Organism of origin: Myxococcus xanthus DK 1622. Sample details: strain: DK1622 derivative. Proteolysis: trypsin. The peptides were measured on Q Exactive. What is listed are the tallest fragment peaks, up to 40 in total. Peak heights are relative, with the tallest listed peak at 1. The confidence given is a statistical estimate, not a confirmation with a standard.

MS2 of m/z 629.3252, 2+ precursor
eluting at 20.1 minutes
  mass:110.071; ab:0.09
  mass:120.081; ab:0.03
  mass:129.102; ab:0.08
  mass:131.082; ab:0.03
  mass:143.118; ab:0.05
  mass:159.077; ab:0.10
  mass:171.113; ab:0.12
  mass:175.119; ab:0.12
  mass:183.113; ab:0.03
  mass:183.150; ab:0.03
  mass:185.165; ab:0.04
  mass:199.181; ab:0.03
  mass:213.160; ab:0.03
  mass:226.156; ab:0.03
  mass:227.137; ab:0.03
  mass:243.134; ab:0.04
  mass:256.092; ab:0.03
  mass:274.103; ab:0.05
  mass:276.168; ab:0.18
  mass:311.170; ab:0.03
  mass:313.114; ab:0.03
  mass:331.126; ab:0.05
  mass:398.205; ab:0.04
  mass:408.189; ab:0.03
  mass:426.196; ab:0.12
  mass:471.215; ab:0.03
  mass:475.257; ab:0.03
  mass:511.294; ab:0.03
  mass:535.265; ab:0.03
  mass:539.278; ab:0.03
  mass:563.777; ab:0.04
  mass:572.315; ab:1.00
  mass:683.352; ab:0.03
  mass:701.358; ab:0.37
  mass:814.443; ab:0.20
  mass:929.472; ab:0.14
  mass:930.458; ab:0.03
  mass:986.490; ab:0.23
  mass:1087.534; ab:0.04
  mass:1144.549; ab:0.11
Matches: {"LGTGDLEPAQTR": "confident, 99%"}
Molecular formula: C52H88N16O20; Precursor error: -0.2 ppm; Cleavages seen: 10 of 11; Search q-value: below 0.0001; Source protein: Pilus biogenesis operon protein (MXAN_0355, Q1DFE4); Protein's organism: Myxococcus xanthus; Precursor neutral mass: 1256.636 Da; Order taken from the database: A9-Q10
Fragment matches: 175.119 y1, 276.168 y2, 475.257 y4, 572.315 y5, 701.358 y6, 814.443 y7, 929.472 y8, 986.490 y9, 1087.534 y10, 1144.549 y11, 171.113 b2, 683.352 y6-18, 535.265 y10-18^2, 563.777 y11-18^2, 311.170 b4-18, 426.196 b5-18, 539.278 b6-18, 143.118 a2, 131.082 internal-GT-28, 159.077 internal-GT, 243.134 internal-LE, 256.092 internal-TGD-18, 274.103 internal-TGD, 331.126 internal-GTGD, 398.205 internal-PAQT